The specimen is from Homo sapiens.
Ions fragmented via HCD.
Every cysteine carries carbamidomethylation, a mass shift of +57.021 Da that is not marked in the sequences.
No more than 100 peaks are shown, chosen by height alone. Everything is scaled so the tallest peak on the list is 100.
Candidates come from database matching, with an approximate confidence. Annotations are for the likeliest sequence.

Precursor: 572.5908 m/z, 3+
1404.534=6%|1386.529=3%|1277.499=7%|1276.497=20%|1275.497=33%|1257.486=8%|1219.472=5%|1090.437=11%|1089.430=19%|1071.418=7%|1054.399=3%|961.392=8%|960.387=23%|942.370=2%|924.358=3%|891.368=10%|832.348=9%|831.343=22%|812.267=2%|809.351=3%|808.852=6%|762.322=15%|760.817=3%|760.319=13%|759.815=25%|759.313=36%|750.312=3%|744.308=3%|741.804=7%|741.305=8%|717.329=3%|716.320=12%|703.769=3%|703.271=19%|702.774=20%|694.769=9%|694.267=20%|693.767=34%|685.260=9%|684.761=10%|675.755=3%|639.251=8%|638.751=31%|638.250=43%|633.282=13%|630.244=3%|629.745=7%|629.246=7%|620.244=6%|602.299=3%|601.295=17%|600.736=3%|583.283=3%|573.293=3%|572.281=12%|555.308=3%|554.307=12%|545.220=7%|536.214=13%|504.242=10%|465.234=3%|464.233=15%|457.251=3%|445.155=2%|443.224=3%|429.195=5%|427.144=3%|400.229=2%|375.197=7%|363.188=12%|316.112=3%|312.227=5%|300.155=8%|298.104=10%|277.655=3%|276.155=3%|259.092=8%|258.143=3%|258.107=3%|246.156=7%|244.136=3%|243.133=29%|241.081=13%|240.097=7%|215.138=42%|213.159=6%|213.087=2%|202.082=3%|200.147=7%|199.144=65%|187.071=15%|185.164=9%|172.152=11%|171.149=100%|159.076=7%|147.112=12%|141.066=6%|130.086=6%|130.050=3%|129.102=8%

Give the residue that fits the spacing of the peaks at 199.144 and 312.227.
The gap equals 113.083 and corresponds to leucine or isoleucine (L/I), which has a residue mass of 113.084.

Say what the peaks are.
m/z 129.10: y1-H2O
m/z 130.09: y1-NH3
m/z 147.11: y1
m/z 159.08: int(EG-CO)
m/z 171.15: a2
m/z 172.15: a2 M+1
m/z 185.16: int(VL-CO)
m/z 187.07: int(EG)
m/z 199.14: b2
m/z 200.15: b2 M+1
m/z 213.16: int(VL)
m/z 215.14: int(LE-CO)
m/z 241.08: int(EE-H2O)
m/z 243.13: int(LE)
m/z 244.14: int(LE) M+1
m/z 258.14: y2-H2O
m/z 259.09: int(EE)
m/z 276.16: y2
m/z 298.10: int(EGE-H2O)
m/z 300.16: int(LEG)
m/z 312.23: b3
m/z 316.11: int(EGE)
m/z 363.19: y3
m/z 429.20: int(LEGE)
m/z 445.16: int(EGEE)
m/z 464.23: y4
m/z 465.23: y4 M+1
m/z 536.21: y9-H2O^2
m/z 545.22: y9^2
m/z 583.28: y5-H2O
m/z 600.74: y10-H2O^2
m/z 601.30: y5
m/z 602.30: y5 M+1
m/z 629.25: y11-H2O^2
m/z 629.75: y11-H2O^2 M+1
m/z 630.24: y11-H2O^2 M+2
m/z 638.25: y11^2
m/z 638.75: y11^2 M+1
m/z 639.25: y11^2 M+2
m/z 693.77: y12-H2O^2
m/z 694.27: y12-H2O^2 M+1
m/z 694.77: y12-H2O^2 M+2
m/z 702.77: y12^2
m/z 703.27: y12^2 M+1
m/z 703.77: y12^2 M+2
m/z 716.32: y6
m/z 717.33: y6 M+1
m/z 750.31: y13-H2O^2
m/z 759.31: y13^2
m/z 759.82: y13^2 M+1
m/z 760.32: y13^2 M+2
m/z 760.82: y13^2 M+3
m/z 808.85: y14^2
m/z 809.35: y14^2 M+1
m/z 831.34: y7
m/z 832.35: y7 M+1
m/z 942.37: y8-H2O
m/z 960.39: y8
m/z 961.39: y8 M+1
m/z 1071.42: y9-H2O
m/z 1089.43: y9
m/z 1090.44: y9 M+1
m/z 1257.49: y11-H2O
m/z 1275.50: y11
m/z 1276.50: y11 M+1
m/z 1277.50: y11 M+2
m/z 1386.53: y12-H2O
m/z 1404.53: y12

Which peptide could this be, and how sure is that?
VVLEGEEEDDHTSEK - confident

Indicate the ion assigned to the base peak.
m/z 171.149 is due to a2, that is, the first 2 residues (VV), charge 1+, minus CO.

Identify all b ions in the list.
b2 and b3.